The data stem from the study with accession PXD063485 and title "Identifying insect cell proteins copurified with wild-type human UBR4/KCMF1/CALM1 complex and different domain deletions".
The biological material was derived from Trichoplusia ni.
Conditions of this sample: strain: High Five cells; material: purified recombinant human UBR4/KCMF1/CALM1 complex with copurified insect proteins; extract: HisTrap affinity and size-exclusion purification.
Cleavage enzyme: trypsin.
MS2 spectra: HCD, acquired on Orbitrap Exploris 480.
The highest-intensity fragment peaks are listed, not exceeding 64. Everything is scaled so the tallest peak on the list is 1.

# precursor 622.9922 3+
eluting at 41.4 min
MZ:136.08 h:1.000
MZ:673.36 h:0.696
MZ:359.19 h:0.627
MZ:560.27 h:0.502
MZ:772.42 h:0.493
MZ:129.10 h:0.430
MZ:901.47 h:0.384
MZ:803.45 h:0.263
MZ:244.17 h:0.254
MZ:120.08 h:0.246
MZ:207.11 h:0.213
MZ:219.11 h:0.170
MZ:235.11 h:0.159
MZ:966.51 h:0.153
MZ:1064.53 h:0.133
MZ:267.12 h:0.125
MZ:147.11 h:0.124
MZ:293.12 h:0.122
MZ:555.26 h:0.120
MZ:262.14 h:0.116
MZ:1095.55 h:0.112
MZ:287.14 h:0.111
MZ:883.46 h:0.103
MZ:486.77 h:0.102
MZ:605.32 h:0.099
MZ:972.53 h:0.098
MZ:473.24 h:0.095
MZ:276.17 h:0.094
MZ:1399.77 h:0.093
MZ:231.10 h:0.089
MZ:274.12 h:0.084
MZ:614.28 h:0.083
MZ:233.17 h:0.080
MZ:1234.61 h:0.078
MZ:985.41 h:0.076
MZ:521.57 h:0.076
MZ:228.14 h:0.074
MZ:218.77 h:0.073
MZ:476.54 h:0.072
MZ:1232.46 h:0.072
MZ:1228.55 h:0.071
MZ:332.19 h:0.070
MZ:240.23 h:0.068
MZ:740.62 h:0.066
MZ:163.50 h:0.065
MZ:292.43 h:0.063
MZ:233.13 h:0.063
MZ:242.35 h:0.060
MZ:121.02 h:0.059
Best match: FKQISQAYEVLSNPDK, probability 99%
Formula: C84H131N21O27; Theoretical neutral mass: 1865.9523 Da; Intensity explained: 71%; Cleavages seen: 10 of 15; From protein: DnaJ homolog subfamily A member 1 (LOC113500490, A0A7E5W8U8); Organism: Trichoplusia ni; Observed mass: 1865.955 Da; Order not shown by the fragments: F1-K2, Q3-A7
Peak assignments:
m/z 136.08: Y immonium
m/z 673.36: y6+
m/z 359.19: y3+
m/z 560.27: y5+
m/z 772.42: y7+
m/z 129.10: y1-H2O+
m/z 901.47: y8+
m/z 803.45: b7+
m/z 120.08: F immonium
m/z 207.11: int. AY-CO
m/z 235.11: int. AY
m/z 966.51: b8+
m/z 1064.53: y9+
m/z 147.11: y1+
m/z 293.12: int. YE
m/z 262.14: y2+
m/z 1095.55: b9+
m/z 287.14: int. SQA
m/z 883.46: y8-H2O+
m/z 473.24: y4+
m/z 276.17: b2+